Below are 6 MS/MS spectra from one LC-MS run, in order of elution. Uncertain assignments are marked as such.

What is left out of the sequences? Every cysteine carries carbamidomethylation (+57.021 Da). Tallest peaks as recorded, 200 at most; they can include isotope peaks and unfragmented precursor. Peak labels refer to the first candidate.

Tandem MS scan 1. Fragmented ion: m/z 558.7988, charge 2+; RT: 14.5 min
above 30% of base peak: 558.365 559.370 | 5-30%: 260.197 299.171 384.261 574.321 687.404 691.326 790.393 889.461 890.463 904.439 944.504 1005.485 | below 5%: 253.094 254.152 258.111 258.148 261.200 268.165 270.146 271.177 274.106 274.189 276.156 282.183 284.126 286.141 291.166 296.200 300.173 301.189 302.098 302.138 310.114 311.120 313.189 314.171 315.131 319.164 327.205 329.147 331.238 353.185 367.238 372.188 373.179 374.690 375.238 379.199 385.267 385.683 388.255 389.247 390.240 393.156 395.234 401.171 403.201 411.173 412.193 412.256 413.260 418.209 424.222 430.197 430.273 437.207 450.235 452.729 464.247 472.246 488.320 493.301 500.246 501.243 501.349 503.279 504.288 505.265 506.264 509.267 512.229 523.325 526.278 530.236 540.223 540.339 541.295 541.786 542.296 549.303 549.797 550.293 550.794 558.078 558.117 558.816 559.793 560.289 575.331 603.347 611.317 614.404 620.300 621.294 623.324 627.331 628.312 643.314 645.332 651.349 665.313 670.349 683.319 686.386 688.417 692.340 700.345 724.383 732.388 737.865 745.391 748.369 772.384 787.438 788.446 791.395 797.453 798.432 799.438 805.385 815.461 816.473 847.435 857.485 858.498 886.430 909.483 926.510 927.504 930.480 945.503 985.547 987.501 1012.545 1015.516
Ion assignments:
291.166: y3 +SGK
390.240: y4 +V
505.265: y5 +D
620.300: y6 +D
691.326: y7 +A
790.393: y8 +V
889.461: y9 +V
327.205: b3 +NIV
302.138: y6-NH3(2+)
772.384: y8-H2O
549.797: precursor-H2O(2+)
286.141: internal-VAD
302.098: internal-ADD
401.171: internal-VADD
506.264: y5 iso1
550.293: precursor-H2O(2+) iso1
791.395: y8 iso1
890.463: y9 iso1
Peptide: NIVVADDVSGK, probability 95%
Mods: none
Elemental formula: C47H81N13O18
Intensity explained: 15%
Likely also present: LTGDEDLTVR, charge 2, m/z 559.79; its peaks: y2 274.189, y3 375.238, y4 488.320, y5 603.347, y6 732.388, y8 904.439, y9 1005.485

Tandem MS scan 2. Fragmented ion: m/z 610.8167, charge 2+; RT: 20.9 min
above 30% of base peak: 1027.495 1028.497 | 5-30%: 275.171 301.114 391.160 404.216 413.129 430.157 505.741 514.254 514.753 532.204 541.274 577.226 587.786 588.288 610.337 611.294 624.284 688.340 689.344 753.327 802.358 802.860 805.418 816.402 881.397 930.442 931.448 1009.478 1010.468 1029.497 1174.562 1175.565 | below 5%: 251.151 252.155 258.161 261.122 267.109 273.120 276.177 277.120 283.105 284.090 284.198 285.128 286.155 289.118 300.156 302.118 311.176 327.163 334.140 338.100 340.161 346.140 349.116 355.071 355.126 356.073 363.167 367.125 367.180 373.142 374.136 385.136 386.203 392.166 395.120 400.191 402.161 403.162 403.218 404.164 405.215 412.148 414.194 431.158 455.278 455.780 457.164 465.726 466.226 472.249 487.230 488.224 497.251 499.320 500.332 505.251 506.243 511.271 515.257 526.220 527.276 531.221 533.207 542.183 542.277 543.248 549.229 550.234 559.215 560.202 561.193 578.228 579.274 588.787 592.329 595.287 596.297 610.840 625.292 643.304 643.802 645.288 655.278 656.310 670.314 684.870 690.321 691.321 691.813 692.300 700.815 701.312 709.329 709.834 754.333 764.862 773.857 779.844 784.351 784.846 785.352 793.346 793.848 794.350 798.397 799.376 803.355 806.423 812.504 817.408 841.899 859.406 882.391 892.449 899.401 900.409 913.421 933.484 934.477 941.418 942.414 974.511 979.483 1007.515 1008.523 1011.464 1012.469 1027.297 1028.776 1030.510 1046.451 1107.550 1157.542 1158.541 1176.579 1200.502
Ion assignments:
595.287: y5
805.418: y7 +PI
403.218: y7(2+)
892.449: y8 +S
979.483: y9 +S
1107.550: y11 +GA
311.176: b4-H2O
806.423: y7 iso1
Peptide: LGASSPISFDAR, probability 65%
Likely also present: LIGENEFPNQFHEGAK, charge 3, m/z 610.63; its peaks: y3 275.171, b3 284.198, y4 404.216, y5 541.274, y6 688.340, y7 816.402, y8 930.442, y9 1027.495, y10 1174.562

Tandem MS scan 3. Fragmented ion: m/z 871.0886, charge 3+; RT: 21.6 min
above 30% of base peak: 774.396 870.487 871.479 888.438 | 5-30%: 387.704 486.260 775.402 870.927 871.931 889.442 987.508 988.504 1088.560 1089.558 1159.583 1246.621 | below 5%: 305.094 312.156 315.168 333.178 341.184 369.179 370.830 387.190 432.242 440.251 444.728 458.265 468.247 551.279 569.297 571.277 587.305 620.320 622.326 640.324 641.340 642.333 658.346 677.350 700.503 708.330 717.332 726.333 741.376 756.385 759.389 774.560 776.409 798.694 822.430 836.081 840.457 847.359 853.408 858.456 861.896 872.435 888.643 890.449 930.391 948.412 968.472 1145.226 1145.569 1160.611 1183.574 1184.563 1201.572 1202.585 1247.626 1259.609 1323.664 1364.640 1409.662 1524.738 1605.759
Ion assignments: no ion series assigned
Peptide: unidentified

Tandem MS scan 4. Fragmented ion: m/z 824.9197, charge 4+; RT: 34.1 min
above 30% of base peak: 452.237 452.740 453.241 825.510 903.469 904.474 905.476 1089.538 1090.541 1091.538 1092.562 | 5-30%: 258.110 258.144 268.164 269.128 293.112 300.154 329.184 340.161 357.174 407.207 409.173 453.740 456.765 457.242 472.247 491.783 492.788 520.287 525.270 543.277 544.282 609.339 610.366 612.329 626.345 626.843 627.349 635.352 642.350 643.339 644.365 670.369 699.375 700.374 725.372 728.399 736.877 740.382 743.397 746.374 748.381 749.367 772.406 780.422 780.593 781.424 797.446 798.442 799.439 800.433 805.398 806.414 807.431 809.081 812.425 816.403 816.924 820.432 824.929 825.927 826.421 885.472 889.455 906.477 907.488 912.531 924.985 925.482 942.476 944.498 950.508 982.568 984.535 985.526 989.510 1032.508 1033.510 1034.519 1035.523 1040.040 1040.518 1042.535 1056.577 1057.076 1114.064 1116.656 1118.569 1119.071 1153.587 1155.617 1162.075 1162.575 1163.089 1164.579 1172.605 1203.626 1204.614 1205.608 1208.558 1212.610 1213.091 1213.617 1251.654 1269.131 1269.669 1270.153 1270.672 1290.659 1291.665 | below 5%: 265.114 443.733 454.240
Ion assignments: no ion series assigned
Peptide: none found
A peptide near this m/z would explain some peaks: VSVGEAVGVIAAQSIGEPGTQLTMR, charge 3, m/z 824.10; its peaks: y3 407.207, y4 520.287, b6 543.277, b7 642.350, y7 806.414, y8 903.469, y9 1032.508, y10 1089.538

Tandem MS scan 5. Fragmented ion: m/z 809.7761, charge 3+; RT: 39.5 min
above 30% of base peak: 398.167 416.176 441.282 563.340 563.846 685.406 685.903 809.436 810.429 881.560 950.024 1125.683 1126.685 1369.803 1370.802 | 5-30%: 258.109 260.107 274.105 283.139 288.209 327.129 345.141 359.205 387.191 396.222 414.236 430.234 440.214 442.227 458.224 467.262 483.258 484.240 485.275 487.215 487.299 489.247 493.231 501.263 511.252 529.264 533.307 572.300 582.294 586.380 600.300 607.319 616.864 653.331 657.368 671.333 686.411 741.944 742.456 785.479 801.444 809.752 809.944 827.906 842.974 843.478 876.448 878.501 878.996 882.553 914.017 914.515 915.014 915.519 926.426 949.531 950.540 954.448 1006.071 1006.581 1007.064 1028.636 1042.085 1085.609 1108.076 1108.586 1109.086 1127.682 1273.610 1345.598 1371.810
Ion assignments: no ion series assigned
Peptide: no peptide assigned
A peptide near this m/z would explain some peaks: DAASALAAADSLPFPFPVVVKPSR, charge 3, m/z 809.44; its peaks: b3 258.109, b4 345.141, y3 359.205, b5 416.176, y4 487.299, b6 529.264, b7 600.300, b8 671.333, y8 881.560, y10 1125.683, y12 1369.803

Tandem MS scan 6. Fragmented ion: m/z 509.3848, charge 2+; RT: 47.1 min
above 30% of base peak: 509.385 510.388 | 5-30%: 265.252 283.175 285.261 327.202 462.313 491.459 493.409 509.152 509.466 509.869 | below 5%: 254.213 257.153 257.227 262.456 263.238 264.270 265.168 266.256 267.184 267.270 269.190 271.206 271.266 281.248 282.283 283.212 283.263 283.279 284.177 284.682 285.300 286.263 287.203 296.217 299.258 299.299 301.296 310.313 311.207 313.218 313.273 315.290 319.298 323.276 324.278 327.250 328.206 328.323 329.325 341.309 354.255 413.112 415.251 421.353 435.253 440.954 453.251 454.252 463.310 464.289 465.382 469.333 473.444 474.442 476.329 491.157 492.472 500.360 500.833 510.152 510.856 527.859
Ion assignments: no ion series assigned
Peptide: no reliable match

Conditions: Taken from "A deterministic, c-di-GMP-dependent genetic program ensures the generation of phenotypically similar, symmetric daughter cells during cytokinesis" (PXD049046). Sample organism: Myxococcus xanthus. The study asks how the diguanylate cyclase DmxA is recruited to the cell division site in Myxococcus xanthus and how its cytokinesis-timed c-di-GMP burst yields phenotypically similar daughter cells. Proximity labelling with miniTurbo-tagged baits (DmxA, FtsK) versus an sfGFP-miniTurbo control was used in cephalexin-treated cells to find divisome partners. Digestion was done with trypsin. Instrument and fragmentation method: Orbitrap Exploris 480, HCD.